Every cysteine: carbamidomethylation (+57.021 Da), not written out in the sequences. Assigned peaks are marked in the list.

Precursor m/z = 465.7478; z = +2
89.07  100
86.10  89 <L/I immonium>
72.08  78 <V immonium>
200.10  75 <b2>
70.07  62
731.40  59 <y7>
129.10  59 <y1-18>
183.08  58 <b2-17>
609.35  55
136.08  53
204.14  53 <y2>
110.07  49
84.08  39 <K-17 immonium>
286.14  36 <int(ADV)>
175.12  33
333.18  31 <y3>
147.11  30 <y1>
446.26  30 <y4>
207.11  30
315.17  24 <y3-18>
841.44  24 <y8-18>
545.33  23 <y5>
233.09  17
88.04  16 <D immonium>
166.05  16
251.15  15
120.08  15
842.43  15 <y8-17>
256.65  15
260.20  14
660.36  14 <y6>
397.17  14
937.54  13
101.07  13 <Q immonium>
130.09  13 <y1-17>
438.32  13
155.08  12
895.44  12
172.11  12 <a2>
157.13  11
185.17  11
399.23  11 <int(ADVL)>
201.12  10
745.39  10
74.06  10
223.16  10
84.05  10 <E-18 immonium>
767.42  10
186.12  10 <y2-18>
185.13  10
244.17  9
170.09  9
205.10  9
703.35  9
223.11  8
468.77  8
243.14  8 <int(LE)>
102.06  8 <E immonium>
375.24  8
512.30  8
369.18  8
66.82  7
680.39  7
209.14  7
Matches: {"AQADVLEGK": "99%"}
Mods: none; Molecular formula: C39H67N11O15; Calculated monoisotopic mass: 929.4818 Da; Precursor mass error: -0.8 ppm; Matched intensity: 54%; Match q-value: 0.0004; From protein: D-glycero-alpha-D-manno-heptose 1-phosphate guanylyltransferase (hddC2, A0ABY3ZGF4); Species: Streptomyces rimosus; Neutral mass: 929.481 Da; Order not fixed by the main ion series: A1-Q2

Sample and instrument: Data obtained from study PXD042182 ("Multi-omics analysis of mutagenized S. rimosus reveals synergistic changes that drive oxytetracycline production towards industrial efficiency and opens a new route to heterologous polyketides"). The sample was prepared from Streptomyces rimosus subsp. rimosus. Sample details: material: cells. Protease: trypsin. Mass spectrometer used: Q Exactive HF. Fragment peaks have been charge-reduced to 1+ wherever their charge could be determined.